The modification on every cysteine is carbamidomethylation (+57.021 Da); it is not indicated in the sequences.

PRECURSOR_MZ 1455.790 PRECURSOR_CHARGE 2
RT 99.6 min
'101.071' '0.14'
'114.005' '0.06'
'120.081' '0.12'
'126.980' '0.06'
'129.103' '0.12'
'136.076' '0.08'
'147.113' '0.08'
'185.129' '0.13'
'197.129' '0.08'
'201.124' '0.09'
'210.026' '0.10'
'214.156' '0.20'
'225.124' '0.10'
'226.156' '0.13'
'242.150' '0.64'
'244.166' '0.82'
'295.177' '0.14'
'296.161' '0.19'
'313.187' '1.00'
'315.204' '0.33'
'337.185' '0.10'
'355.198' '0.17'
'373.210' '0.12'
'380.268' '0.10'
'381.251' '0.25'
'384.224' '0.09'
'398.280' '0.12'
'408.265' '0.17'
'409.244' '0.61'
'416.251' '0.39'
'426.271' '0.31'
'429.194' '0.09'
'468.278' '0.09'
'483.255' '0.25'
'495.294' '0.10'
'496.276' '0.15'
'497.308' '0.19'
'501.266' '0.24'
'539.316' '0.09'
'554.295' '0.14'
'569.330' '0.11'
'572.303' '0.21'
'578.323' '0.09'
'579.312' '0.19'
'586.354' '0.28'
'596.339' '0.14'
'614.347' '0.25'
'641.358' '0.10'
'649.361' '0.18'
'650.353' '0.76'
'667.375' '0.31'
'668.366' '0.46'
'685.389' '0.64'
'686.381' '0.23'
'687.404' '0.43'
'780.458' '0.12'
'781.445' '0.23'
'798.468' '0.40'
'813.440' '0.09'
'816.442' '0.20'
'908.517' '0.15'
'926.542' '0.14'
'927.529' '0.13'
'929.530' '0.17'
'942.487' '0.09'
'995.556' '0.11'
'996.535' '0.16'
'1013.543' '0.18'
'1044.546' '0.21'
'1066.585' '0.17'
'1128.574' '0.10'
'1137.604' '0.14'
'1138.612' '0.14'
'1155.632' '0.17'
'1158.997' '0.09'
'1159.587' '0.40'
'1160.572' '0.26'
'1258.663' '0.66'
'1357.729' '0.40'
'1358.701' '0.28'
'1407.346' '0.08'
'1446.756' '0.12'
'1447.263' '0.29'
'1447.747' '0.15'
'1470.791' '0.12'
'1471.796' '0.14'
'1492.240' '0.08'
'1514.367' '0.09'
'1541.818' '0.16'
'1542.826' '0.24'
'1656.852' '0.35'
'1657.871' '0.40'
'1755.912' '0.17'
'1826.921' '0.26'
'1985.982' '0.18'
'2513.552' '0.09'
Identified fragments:
ion	m/z
a1+	101.071
y1-H2O+	129.103
y1+	147.113
internal LA	185.129
internal IS	201.124
a2+	214.156
b2-NH3+	225.124
y2-H2O+	226.156
b2+	242.150
y2+	244.166
b3-H2O+	295.177
b3-NH3+	296.161
b3+	313.187
y3+	315.204
internal AIST	373.210
b4-H2O+	408.265
b4-NH3+	409.244
y4+	416.251
b4+	426.271
b5-H2O+	495.294
b5-NH3+	496.276
y6-NH3+	569.330
y6+	586.354
b6-H2O+	596.339
b6+	614.347
b7-H2O+	667.375
b7-NH3+	668.366
b7+	685.389
y7+	687.404
b8-H2O+	780.458
b8-NH3+	781.445
b8+	798.468
y8+	816.442
b9-H2O+	908.517
b9+	926.542
y9+	929.530
b10-H2O+	995.556
b10-NH3+	996.535
b10+	1013.543
y10+	1044.546
b11-H2O+	1066.585
b12-H2O+	1137.604
b12-NH3+	1138.612
b12+	1155.632
y11+	1159.587
y12+	1258.663
y13+	1357.729
p-H2O++	1446.756
p-NH3++	1447.263
y14+	1470.791
y14+ isotope	1471.796
y15+	1541.818
y15+ isotope	1542.826
y16+	1656.852
y17+	1755.912
Shortlist:
#1 QLAISTALQSAAVDALVVDDLETGLTAPK: 0.99
Chemical formula: C127H216N32O45; Intensity explained: 69%; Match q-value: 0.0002

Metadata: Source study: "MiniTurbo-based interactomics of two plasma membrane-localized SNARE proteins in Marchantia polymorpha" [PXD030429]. The sample was taken from Marchantia polymorpha. Digest: trypsin. Run on Q Exactive, fragmented with HCD.